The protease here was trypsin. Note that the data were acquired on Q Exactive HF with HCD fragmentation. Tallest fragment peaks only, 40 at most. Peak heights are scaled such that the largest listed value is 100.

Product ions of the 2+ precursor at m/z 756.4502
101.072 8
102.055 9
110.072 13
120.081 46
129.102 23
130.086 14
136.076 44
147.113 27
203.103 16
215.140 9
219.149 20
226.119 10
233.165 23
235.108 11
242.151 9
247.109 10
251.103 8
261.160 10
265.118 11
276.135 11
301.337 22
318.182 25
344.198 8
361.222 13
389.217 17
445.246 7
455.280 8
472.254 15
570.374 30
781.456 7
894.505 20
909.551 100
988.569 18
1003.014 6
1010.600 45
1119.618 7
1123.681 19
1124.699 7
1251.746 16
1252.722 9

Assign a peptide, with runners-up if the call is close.
LFGALTPLEPRLGK, probability 99%

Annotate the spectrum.
y1 = 147.113 | y5 = 570.374 | y8 = 909.551 | y8++ = 455.280 | y9 = 1010.600 | y10 = 1123.681 | y12 = 1251.746 | b2 = 261.160 | b3 = 318.182 | b4 = 389.217 | y1-H2O = 129.102 | y1-NH3 = 130.086 | a2 = 233.165 | a4 = 361.222 | internal-LT = 215.140 | internal-GAL = 242.151 | internal-FGA = 276.135 | E immonium = 102.055 | F immonium = 120.081